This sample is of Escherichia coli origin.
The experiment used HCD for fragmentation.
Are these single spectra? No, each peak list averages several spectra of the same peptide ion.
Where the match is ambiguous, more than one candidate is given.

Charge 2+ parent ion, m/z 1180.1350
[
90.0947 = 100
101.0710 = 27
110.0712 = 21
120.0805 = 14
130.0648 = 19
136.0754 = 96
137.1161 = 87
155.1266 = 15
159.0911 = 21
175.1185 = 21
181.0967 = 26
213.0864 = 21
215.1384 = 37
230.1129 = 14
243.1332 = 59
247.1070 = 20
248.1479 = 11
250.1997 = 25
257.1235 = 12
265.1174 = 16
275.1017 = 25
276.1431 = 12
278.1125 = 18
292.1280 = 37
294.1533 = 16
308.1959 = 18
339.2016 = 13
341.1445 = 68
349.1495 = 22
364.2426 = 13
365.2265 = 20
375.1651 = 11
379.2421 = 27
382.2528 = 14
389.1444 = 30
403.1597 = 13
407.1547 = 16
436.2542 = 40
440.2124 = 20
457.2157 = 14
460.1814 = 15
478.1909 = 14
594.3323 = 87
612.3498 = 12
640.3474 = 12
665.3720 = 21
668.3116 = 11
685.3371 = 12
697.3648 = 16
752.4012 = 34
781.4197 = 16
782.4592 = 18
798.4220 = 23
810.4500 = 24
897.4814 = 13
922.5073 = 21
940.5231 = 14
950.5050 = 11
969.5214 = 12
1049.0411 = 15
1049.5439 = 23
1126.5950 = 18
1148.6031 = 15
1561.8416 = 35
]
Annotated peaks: 155.13 is y1 +K[Label:13C(6)15N(2)], 382.25 is y3 +QV, 594.33 is y5 +PD, 665.37 is y6 +A, 752.40 is y7 +S, 922.51 is y9 +GI, 1126.60 is y11 +GF, 1561.84 is y15, 781.42 is y15++, 250.20 is b2 +LK[Label:13C(6)15N(2)], 379.24 is b3 +E, 798.42 is b7, 137.12 is y1-H2O, 364.24 is y3-H2O, 365.23 is y3-NH3, 257.12 is NAA internal, 308.20 is PPL internal, 339.20 is PLQ internal, 341.14 is PDQ internal, 349.15 is YNA internal, 389.14 is EYN-H2O internal, 407.15 is EYN internal, 436.25 is PPLQ internal, 440.21 is PDQV internal, 478.19 is EYNA internal, 640.35 is PPLQGF internal, 101.07 is immonium Q, 120.08 is immonium F, 136.08 is immonium Y
Peptide call: LK[Label:13C(6)15N(2)]EYNAAPPLQGFGISAPDQVK[Label:13C(6)15N(2)] (confidence 0.90)
Molecular formula: C95[13C]12H167N23[15N]4O32; Theoretical neutral mass: 2358.2554 Da; Bonds covered: 10 of 21; Stretches of unproven order: L1-K2, Y4-A7, P8-Q11, G12-F13, G14-I15, P18-D19, Q20-V21